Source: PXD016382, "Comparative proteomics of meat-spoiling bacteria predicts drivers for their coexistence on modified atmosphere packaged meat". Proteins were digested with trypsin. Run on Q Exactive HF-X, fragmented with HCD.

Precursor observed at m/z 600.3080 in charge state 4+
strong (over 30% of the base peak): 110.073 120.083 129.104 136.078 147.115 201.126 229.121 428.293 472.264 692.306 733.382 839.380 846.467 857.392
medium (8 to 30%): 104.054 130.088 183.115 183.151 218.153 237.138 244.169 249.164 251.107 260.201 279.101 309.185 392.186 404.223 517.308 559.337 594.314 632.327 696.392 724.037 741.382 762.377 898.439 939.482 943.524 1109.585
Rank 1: IDYIVHQMAM[Oxidation]AGLDQHMPLAK (prob. 0.50) or IDYIVHQM[Oxidation]AMAGLDQHMPLAK (prob. 0.45)
Protein match: Aldehyde-alcohol dehydrogenase (adhE, A0AAW9JXB7)
Taxon: Carnobacterium maltaromaticum
Annotation under the best match: Imm-M (104.054) | Imm-H (110.073) | y1-H2O (129.104) | y1-NH3 (130.088) | Imm-Y (136.078) | y1 (147.115) | a2 (201.126) | y2 (218.153) | b2 (229.121) | b3 (392.186) | y7-NH3²⁺ (404.223) | y4 (428.293) | y5 (559.337) | y6 (696.392) | y19³⁺ (724.037) | y20³⁺ (762.377) | y8 (939.482) | y10 (1109.585)
Looks chimeric with: ESAAHVDFPLTDQELK [z=3] - y2 (260.201) | y4 (517.308) | y6 (733.382) | y7 (846.467) | b8 (857.392) | y8 (943.524)